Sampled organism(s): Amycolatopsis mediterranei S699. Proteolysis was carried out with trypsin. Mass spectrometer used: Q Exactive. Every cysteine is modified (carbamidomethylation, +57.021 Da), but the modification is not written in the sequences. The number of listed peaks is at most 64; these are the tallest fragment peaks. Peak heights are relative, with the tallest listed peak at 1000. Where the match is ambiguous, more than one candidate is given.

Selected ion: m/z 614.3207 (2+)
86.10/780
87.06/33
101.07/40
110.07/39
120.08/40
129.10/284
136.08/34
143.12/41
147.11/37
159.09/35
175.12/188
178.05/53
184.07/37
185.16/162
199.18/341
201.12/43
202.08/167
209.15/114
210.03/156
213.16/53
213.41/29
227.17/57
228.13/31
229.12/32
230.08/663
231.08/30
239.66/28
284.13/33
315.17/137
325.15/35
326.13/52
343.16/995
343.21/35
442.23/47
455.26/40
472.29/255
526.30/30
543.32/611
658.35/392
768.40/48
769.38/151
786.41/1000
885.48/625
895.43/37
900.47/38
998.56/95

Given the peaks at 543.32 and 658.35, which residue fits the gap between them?
The step is 115.03; aspartate (D) has residue mass 115.03 and matches it.

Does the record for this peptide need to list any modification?
No, nothing to report.

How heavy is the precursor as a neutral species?
1226.627 Da, obtained as 2 × (m/z − 1.00728).

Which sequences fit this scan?
1. NDLVQDAPISR: 99%

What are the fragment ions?
175.12 [y1], 472.29 [y4], 543.32 [y5], 658.35 [y6], 786.41 [y7], 885.48 [y8], 998.56 [y9], 230.08 [b2], 343.16 [b3], 442.23 [b4], 455.26 [y4-NH3], 526.30 [y5-NH3], 768.40 [y7-H2O], 769.38 [y7-NH3], 325.15 [b3-H2O], 326.13 [b3-NH3], 87.06 [a1], 202.08 [a2], 315.17 [a3], 185.16 [internal LV-CO], 201.12 [internal IS], 213.16 [internal LV], 228.13 [internal VQ], 229.12 [internal DL], 284.13 [internal DAP], 86.10 [Imm-L/I], 101.07 [Imm-Q]

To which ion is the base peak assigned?
m/z 786.41 = y7; the last 7 residues (QDAPISR), charge 1+.

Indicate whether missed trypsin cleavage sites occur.
None were missed.

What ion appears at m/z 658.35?
The ion at m/z 658.35 is y6, corresponding to the last 6 residues (DAPISR), charge 1+.